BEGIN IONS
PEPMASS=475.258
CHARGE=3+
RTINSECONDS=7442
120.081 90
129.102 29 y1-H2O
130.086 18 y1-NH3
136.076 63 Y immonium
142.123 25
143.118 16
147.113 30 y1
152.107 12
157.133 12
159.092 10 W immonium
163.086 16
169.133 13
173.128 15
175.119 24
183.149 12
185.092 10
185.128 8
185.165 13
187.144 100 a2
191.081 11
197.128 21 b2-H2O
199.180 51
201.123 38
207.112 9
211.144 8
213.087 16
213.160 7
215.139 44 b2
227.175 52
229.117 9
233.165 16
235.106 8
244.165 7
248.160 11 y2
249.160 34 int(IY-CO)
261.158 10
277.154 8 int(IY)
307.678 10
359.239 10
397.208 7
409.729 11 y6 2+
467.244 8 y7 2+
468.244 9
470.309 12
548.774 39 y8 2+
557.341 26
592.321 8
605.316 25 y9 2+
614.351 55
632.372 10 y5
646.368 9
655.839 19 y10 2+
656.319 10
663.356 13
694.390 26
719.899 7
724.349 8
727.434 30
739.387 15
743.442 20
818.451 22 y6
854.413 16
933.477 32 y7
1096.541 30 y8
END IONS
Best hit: LTIYDWDRLTK 99%
PTMs: none
Chemical formula: C66H102N16O19
Calculated monoisotopic mass: 1422.7507 Da
Backbone bonds with an ion: 8 of 10
Protein match: Myoferlin (MYOF, Q9NZM1)
Organism: Homo sapiens
Precursor neutral mass: 1422.752 Da

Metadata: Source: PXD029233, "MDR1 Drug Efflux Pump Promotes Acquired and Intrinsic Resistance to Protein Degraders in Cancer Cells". Source species: Homo sapiens. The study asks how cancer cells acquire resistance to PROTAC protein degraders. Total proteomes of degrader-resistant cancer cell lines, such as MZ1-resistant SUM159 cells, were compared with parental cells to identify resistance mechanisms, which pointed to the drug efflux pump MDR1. Sample details: strain: SUM159; material: cancer cells; resistance: MZ1-resistant; extract: total proteome. Proteins were subjected to digestion with trypsin. Fragmentation | HCD.